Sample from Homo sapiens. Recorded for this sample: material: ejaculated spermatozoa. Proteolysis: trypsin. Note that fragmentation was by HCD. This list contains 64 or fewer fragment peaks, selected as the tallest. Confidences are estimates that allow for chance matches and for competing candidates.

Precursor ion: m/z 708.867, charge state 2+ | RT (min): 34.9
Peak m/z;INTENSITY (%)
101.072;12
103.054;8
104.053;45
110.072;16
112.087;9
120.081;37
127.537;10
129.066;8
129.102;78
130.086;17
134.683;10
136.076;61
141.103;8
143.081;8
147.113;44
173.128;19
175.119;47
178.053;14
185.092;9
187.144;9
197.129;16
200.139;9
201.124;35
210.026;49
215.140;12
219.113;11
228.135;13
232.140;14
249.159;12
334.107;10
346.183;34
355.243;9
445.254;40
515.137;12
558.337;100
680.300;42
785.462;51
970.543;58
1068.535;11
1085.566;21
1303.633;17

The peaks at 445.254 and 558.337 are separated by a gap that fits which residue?
The separation is 113.083, consistent with leucine or isoleucine (L/I) at residue mass 113.084.

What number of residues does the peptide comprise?
Residue count: 13.

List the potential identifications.
- ISMDGQNILVNGR | 99%

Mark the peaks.
101.072 imm. Q; 104.053 imm. M; 112.087 imm. R-NH3; 173.128 a2; 175.119 y1; 200.139 internal-NI-CO; 201.124 b2; 228.135 internal-NI; 232.140 y2; 334.107 internal-SMD; 346.183 y3; 445.254 y4; 558.337 y5; 785.462 y7; 970.543 y9; 1068.535 y10-NH3; 1085.566 y10; 1303.633 y12

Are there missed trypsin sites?
The peptide contains none.

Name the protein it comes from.
Cilia- and flagella-associated protein 43 (CFAP43, Q8NDM7), residues 691 to 703.

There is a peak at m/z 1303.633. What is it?
The peak at m/z 1303.633 is assigned to y12, which represents the last 12 residues (SMDGQNILVNGR), charge 1+.

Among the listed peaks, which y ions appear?
y1, y2, y3, y4, y5, y7, y9, y10 and y12.